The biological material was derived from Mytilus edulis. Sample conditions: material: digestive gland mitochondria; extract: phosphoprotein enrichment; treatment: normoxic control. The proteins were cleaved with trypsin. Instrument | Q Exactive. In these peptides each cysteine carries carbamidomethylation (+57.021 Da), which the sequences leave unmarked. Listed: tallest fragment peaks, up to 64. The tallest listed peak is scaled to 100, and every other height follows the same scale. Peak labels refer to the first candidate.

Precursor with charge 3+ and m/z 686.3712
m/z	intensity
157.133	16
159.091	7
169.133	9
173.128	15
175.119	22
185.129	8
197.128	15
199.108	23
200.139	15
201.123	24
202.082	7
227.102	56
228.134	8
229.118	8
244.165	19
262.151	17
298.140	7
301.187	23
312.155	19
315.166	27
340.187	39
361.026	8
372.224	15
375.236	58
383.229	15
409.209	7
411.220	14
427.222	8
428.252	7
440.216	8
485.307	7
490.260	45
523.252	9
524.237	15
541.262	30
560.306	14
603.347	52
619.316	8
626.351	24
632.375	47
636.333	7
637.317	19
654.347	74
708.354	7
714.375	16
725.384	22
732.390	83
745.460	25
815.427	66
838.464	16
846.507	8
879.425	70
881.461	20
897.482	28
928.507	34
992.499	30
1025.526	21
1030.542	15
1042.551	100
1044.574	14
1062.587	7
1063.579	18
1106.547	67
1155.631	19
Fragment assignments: 157.133 a2, 175.119 y1, 185.129 b2, 262.151 y2, 298.140 int. APE, 315.166 int. ISN, 340.187 int. PEI, 375.236 y3, 383.229 a4, 411.220 b4, 427.222 int. PEIS, 428.252 int. ISNL, 440.216 y7^2+, 490.260 y4, 541.262 int. PEISN, 603.347 y5, 654.347 int. PEISNL, 708.354 b7-NH3, 714.375 y6-H2O, 725.384 b7, 732.390 y6, 815.427 y14-NH3^2+, 838.464 b8, 879.425 y7, 928.507 y8-CH4SO, 1042.551 y9-CH4SO, 1106.547 y9, 1155.631 y10-CH4SO
Match: IAPEISNLINLM(+15.99)ELDISR
Assignment confidence: 0.99
PTMs: oxidation on M12; Mass error: +2.1 ppm; Share of listed intensity explained: 61%; Bonds covered: 12 of 17; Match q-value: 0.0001; From protein: SCRIB (MEDL_7236, A0A8S3QBG6); Position in protein: 75-92; Organism: Mytilus edulis; Measured neutral mass: 2056.092 Da; Residues whose order the peaks leave open: I1-A2, P3-E4, I5-N7, N10-L11